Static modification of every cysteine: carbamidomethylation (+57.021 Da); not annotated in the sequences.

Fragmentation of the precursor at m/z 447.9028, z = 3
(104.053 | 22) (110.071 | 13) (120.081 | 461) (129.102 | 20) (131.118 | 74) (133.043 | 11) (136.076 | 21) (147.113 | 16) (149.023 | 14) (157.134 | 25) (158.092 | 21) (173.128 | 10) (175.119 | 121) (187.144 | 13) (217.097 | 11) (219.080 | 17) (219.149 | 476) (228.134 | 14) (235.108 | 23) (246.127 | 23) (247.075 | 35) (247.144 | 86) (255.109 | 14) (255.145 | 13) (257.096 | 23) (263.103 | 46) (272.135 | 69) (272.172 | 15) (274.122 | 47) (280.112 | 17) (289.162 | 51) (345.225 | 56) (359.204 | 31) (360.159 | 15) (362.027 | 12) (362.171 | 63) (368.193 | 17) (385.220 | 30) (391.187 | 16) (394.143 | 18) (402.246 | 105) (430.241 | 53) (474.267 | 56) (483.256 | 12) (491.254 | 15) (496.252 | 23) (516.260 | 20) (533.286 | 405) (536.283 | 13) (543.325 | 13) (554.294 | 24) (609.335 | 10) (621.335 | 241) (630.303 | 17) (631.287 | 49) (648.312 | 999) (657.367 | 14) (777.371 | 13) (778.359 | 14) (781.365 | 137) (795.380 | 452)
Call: TPAAAAAMNLASPR, high, 90%
Modified residues: none
Elemental formula: C56H96N18O18S
Share of listed intensity explained: 10%
Bonds covered: 8 of 13
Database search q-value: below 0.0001
Protein's organism: Homo sapiens
Annotated peaks: 175.119 [y1] | 272.172 [y2] | 359.204 [y3] | 430.241 [y4] | 543.325 [y5] | 657.367 [y6] | 483.256 [b6] | 554.294 [b7] | 158.092 [y1-NH3] | 255.145 [y2-NH3] | 536.283 [b7-H2O] | 781.365 [b9-H2O] | 104.053 [imm(M)]

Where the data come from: The study's record names Escherichia coli and Homo sapiens. The study tests whether pre-fixing cells with 4% formaldehyde, optionally followed by Triton X-100 permeabilization, preserves cell structure and improves in situ protein labeling and crosslinking for crosslinking mass spectrometry. These runs are monovalent NHS-ester labeling experiments in A549 lung carcinoma cells, comparing live cells with formaldehyde-fixed and fixed plus permeabilized cells, to measure the percent of the proteome labeled. Proteins were cut into peptides with trypsin. Which instrument and fragmentation? Orbitrap Eclipse and HCD.